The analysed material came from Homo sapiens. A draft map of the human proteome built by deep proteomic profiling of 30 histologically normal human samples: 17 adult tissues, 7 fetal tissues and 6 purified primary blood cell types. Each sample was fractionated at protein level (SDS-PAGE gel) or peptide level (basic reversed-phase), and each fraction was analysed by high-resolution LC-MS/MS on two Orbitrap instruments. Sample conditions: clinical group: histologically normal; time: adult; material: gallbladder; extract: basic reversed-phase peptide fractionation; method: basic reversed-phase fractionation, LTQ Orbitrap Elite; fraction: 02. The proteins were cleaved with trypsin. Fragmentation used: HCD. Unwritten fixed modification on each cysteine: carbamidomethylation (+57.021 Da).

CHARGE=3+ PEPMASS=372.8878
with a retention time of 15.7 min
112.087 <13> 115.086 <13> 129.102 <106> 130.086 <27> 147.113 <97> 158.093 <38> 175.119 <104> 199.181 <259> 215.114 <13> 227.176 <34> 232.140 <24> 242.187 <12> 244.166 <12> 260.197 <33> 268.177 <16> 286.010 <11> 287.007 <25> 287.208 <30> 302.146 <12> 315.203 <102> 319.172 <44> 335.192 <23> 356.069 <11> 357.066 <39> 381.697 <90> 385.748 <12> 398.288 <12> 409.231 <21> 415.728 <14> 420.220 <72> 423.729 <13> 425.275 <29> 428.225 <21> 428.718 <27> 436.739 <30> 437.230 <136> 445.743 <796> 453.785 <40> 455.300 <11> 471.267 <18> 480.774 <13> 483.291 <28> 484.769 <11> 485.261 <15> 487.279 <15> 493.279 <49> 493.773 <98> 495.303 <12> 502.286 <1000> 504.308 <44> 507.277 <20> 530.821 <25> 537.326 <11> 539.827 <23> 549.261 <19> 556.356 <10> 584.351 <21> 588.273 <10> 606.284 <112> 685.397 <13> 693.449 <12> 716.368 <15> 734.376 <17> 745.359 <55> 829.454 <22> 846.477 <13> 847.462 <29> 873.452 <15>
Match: LLKRGETSGR (99%)
Error: +0.4 ppm; Explained intensity: 74%; Bond coverage: 9 of 9; Protein: Adenylate kinase isoenzyme 1 (AK1, P00568); Taxon: Homo sapiens
Marked peaks:
- 112.087: imm. R-NH3
- 158.093: y1-NH3
- 175.119: y1
- 199.181: a2
- 215.114: y2-NH3
- 227.176: b2
- 232.140: y2
- 242.187: internal-LK
- 302.146: y3-NH3
- 319.172: y3
- 335.192: y9^3
- 381.697: y7^2
- 398.288: internal-LKR
- 420.220: y4
- 436.739: y8-H2O^2
- 437.230: y8-NH3^2
- 445.743: y8^2
- 471.267: internal-KRGE
- 493.279: y9-H2O^2
- 493.773: y9-NH3^2
- 502.286: y9^2
- 549.261: y5
- 588.273: y6-H2O
- 606.284: y6
- 745.359: y7-NH3
- 873.452: y8-NH3